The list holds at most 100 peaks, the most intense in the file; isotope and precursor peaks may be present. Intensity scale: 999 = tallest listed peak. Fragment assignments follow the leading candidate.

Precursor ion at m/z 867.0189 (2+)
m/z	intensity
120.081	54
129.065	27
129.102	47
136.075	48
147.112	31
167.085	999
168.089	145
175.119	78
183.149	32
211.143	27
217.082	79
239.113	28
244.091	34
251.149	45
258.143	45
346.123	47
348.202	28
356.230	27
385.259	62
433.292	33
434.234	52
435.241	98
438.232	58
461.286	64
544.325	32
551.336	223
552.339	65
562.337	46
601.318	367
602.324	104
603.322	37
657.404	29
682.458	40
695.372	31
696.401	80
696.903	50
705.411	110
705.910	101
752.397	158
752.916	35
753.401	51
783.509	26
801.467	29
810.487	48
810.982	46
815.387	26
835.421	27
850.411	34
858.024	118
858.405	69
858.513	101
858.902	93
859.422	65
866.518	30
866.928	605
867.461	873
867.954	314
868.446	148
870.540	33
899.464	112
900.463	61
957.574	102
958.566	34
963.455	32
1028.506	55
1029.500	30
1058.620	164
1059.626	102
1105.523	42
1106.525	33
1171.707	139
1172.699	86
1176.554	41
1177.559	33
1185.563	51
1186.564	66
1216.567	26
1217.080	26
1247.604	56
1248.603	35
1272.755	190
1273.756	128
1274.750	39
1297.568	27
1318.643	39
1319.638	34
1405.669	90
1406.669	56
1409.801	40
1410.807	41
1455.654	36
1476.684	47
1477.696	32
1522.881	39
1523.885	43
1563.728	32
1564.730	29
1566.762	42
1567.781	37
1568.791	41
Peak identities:
175.119	y(1)
183.149	a(2)
211.143	b(2)
348.202	internal-PLH
433.292	a(4)
461.286	b(4)
544.325	b(5)-H2O
562.337	b(5)
657.404	b(6)-H2O
682.458	y(6)
696.401	y(13)-H2O 2+
696.903	y(13)-H2O 2+ isotope
705.411	y(13) 2+
705.910	y(13) 2+ isotope
783.509	y(7)
801.467	y(15)-H2O 2+
810.487	y(15) 2+
810.982	y(15) 2+ isotope
858.024	p-H2O 2+
858.513	p-NH3 2+
870.540	y(8)
957.574	y(9)
1058.620	y(10)
1059.626	y(10) isotope
1171.707	y(11)
1272.755	y(12)
1273.756	y(12) isotope
1274.750	y(12) 2nd isotope
1409.801	y(13)
1410.807	y(13) isotope
1522.881	y(14)
1523.885	y(14) isotope
Assignment: LPLHTLTSSTPVVLVR - confident, 99%
Modifications: none | Mass error: -0.8 ppm | Protein match: Transmembrane protein 11, mitochondrial (TMEM11, P17152) | Organism: Homo sapiens

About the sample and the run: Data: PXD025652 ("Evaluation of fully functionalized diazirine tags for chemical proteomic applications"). The analysed material came from Homo sapiens. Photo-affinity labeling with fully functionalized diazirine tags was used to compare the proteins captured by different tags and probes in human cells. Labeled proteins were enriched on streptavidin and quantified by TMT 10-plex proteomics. The protease used was trypsin. Fragmentation: HCD; instrument: Orbitrap Fusion Lumos.